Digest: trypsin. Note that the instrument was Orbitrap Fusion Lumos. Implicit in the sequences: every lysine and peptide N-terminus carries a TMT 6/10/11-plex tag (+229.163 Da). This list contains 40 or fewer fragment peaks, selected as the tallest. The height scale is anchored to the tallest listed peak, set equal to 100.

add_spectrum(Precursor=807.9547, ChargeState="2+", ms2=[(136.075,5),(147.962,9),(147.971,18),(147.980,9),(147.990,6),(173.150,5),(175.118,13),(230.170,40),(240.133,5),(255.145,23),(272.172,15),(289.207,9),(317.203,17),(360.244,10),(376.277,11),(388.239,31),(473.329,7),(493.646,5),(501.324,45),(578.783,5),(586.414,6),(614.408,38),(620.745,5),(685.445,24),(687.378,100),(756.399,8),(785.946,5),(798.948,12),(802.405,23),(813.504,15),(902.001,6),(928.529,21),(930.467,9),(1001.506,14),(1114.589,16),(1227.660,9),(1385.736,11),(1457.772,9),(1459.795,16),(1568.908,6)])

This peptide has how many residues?
The peptide has 14 residues.

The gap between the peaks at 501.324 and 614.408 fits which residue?
gap=113.084; residue=leucine or isoleucine (L/I); residue mass=113.084

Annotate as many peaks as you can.
687.378  y7+
501.324  b3+
230.170  intact tag
614.408  b4+
388.239  b2+
685.445  b5+
255.145  y2-NH3+
802.405  y8+
928.529  b7+
317.203  b1+
1114.589  y11+
272.172  y2+
813.504  b6+
1001.506  y10+
175.118  y1+
798.948  p-H2O++
360.244  a2+
289.207  a1+
930.467  y9+
1227.660  y12+
473.329  a3+
586.414  a4+

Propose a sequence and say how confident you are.
SALLAQN[Deamidated]GTGSLPR, probability 99%

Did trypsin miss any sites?
Missed sites: 0.

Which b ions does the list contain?
b1, b2, b3, b4, b5, b6 and b7.